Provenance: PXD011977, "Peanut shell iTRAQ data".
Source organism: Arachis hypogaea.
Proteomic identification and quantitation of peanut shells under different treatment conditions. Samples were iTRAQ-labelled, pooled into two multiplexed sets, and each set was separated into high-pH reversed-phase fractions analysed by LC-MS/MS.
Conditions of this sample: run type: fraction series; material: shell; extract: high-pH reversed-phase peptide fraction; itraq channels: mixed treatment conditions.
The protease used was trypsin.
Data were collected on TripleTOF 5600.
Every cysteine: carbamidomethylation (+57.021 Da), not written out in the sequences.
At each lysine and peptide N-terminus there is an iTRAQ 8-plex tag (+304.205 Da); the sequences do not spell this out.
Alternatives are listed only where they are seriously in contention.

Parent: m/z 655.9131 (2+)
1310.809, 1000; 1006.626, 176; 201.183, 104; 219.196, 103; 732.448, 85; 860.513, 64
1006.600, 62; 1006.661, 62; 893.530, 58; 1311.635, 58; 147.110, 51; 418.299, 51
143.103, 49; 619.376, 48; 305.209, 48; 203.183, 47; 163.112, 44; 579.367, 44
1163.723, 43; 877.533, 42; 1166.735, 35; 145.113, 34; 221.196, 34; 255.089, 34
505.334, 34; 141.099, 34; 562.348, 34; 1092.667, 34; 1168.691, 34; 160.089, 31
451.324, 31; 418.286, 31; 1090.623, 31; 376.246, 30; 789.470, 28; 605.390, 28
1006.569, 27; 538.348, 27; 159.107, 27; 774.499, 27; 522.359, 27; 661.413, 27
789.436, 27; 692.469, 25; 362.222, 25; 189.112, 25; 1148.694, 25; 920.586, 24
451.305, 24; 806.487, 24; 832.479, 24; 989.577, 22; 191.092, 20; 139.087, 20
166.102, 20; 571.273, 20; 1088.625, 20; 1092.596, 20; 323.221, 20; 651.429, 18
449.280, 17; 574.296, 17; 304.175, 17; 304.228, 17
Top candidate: LSNLGAK
Conf.: 0.98
PTMs: only the fixed ones
Formula: C44[13C]14H103N15[15N]2O16
Theoretical neutral mass: 1309.8179 Da
Matched intensity: 16%
Backbone bonds with an ion: 6 of 6
Neutral mass: 1309.812 Da
Order not shown by the fragments: none
Annotation:
b1 418.299
y1 451.324
b2 505.334
y2 522.359
y3-NH3 562.348
y3 579.367
b3 619.376
y4 692.469
b4 732.448
b5 789.470
b6 860.513
y6 893.530